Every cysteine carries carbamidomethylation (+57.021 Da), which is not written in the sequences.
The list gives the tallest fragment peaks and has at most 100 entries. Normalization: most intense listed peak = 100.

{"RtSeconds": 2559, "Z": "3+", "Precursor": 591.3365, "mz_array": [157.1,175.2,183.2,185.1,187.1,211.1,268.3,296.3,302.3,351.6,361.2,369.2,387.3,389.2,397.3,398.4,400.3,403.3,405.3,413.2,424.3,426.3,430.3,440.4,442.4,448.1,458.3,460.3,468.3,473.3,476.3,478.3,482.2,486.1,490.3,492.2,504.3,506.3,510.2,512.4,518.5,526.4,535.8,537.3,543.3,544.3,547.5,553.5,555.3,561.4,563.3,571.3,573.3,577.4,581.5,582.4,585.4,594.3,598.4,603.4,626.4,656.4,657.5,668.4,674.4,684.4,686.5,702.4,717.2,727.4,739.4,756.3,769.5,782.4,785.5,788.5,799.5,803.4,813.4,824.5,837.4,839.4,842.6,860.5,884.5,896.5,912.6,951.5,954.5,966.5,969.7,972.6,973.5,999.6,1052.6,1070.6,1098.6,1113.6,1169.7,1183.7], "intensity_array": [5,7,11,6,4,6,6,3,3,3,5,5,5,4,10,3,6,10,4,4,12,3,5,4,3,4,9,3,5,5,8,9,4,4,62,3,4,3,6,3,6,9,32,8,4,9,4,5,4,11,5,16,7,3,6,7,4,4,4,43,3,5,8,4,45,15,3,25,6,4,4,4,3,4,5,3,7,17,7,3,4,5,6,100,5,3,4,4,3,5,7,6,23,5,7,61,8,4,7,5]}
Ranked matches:
* LAGFSILPIGEAISIDR - 0.99
Matched intensity: 61%
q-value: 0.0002
Order not fixed by the main ion series: L1-A2, G3-F4, S5-I6, I15-D16
Peak assignments: [(175.2, "y1"), (403.3, "y3"), (490.3, "y4"), (603.4, "y5"), (674.4, "y6"), (803.4, "y7"), (860.5, "y8"), (973.5, "y9"), (1070.6, "y10"), (535.8, "y10 2+"), (1183.7, "y11"), (185.1, "b2"), (389.2, "b4"), (702.4, "b7"), (912.6, "b9"), (969.7, "b10"), (1098.6, "b11"), (1169.7, "b12"), (473.3, "y4-NH3"), (656.4, "y6-H2O"), (657.5, "y6-NH3"), (478.3, "y9-H2O 2+"), (458.3, "b5-H2O"), (571.3, "b6-H2O"), (561.4, "a6"), (476.3, "b5 or b10-H2O 2+"), (684.4, "b7-H2O or y13-NH3 2+")]

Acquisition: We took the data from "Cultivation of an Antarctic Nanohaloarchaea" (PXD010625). Recorded for this sample: run type: fraction series; organism: Candidatus Nanohaloarchaeum antarcticus with Halorubrum lacusprofundi (enrichment co-culture); material: cells (whole cell protein extract); extract: SDS-PAGE gel slice, in-gel trypsin digest; fraction: gel slice below 52 kDa. Cleavage enzyme: trypsin. Instrument | Orbitrap Fusion Lumos. Fragments were measured at unit resolution, so match them within 0.5 m/z.